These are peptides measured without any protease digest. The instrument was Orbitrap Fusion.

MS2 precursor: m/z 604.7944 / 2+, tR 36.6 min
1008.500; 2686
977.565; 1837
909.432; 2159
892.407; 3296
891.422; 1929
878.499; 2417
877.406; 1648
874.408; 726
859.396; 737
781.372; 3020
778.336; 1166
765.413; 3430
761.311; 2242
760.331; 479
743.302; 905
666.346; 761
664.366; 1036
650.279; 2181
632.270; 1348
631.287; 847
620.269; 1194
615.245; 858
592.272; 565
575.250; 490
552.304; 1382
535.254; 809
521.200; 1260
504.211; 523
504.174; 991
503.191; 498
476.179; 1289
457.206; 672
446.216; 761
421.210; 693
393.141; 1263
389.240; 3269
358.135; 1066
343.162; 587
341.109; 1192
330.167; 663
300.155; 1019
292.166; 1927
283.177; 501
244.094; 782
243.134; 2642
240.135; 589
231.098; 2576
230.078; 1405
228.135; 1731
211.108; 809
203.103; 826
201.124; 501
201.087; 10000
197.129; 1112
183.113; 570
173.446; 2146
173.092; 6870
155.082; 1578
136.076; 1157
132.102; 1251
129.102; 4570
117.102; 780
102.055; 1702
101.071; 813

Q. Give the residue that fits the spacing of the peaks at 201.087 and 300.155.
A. The residue mass of valine (V) is 99.068, which matches the gap of 99.068.

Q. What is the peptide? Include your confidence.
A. AEVQDNYKEL
Reliability: high

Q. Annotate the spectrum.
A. y1 +L 132.10, y3 +KE 389.24, y4 +Y 552.30, y5 +N 666.35, y6 +D 781.37, y7 +Q 909.43, y8 +V 1008.50, b2 +AE 201.09, b3 +V 300.16, y2-H2O 243.13, y7-H2O 891.42, y7-NH3 892.41, y7-H2O(2+) 446.22, a2 173.09, internal-VQ 228.14, internal-DN 230.08, internal-QD 244.09, internal-YK 292.17, internal-VQD 343.16, internal-QDN 358.14, internal-DNY 393.14, internal-YKE 421.21, internal-VQDN 457.21, internal-QDNY 521.20, internal-NYKE 535.25, Q immonium 101.07, E immonium 102.06, Y immonium 136.08

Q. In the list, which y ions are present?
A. y1, y3, y4, y5, y6, y7 and y8.

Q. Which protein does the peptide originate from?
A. Tax1-binding protein 1 (TAX1BP1, Q86VP1), residues 581 to 590.

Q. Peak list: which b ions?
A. b2 and b3.